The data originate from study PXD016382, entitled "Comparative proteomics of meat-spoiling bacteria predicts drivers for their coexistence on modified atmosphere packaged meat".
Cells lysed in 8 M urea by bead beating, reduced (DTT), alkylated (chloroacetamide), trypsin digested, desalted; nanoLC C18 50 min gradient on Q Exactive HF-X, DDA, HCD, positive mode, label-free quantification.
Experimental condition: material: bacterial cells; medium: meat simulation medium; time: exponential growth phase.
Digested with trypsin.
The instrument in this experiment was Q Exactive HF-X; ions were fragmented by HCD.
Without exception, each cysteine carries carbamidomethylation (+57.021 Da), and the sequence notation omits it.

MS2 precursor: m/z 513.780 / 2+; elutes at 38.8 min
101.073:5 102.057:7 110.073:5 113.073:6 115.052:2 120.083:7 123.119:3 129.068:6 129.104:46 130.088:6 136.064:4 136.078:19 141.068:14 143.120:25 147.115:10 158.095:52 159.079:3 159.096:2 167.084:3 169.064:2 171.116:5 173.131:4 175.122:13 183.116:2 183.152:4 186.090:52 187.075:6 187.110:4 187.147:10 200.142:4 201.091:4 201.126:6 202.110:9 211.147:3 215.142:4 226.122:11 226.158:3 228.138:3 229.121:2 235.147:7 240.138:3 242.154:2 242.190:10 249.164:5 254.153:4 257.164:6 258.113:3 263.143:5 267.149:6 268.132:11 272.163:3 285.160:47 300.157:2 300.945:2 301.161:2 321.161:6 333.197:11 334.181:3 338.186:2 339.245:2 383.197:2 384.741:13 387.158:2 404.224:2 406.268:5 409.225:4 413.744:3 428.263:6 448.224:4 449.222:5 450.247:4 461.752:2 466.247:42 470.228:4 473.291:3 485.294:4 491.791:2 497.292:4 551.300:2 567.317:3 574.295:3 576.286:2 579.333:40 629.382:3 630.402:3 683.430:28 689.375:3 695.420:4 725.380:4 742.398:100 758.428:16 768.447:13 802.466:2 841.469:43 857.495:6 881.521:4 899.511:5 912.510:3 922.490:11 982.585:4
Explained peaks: 175.122 is y1 | 338.186 is y2 | 409.225 is y3 | 466.247 is y4 | 579.333 is y5 | 742.398 is y6 | 841.469 is y7 | 912.510 is y8 | 186.090 is b2 | 285.160 is b3 | 448.224 is b4 | 689.375 is b7 | 321.161 is y2-NH3 | 449.222 is y4-NH3 | 169.064 is b2-NH3 | 267.149 is b3-H2O | 268.132 is b3-NH3 | 158.095 is a2 | 257.164 is a3 | 101.073 is int GA-CO | 129.068 is int GA | 143.120 is int AV-CO | 171.116 is int AV | 235.147 is int VY-CO | 242.154 is int IGA | 263.143 is int VY | 334.181 is int AVY | 136.078 is immonium Y | 159.096 is a2 13C
Suggested sequence: NAVYIGAYR
Confidence: firm, 99%
Alternative assignments: nothing close
Cleavages seen: 8 of 8 | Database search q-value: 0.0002 | Protein match: tRNA (Adenosine(37)-N6)-threonylcarbamoyltransferase complex dimerization subunit type 1 TsaB (tsaB, A0A1D2L2W7) | Organism: Brochothrix thermosphacta | Order not shown by the fragments: none